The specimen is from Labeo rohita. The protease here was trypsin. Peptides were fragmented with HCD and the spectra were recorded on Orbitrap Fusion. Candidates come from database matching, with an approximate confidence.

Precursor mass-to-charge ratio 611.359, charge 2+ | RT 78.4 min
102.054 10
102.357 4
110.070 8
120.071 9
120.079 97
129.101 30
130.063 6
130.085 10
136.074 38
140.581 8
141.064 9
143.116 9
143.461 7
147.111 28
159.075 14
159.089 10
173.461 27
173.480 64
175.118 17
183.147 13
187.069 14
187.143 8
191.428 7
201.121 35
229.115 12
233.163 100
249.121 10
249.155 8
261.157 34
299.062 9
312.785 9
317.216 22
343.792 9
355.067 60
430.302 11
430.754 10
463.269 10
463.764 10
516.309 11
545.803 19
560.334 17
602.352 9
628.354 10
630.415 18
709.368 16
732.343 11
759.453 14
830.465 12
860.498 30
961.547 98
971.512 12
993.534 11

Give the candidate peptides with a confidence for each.
LFTTESLIGLK
Confidence: 99%
Also possible: none found

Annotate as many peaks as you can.
m/z 102.05: imm. E
m/z 120.08: imm. F
m/z 129.10: y1-H2O
m/z 130.09: y1-NH3
m/z 147.11: y1
m/z 201.12: internal-SL
m/z 233.16: a2
m/z 249.12: internal-FT
m/z 261.16: b2
m/z 317.22: y3
m/z 430.30: y4
m/z 430.75: y8++
m/z 545.80: y10-H2O++
m/z 602.35: parent-H2O++
m/z 630.42: y6
m/z 759.45: y7
m/z 860.50: y8
m/z 961.55: y9

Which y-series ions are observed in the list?
y1, y3, y4, y6, y7, y8 and y9.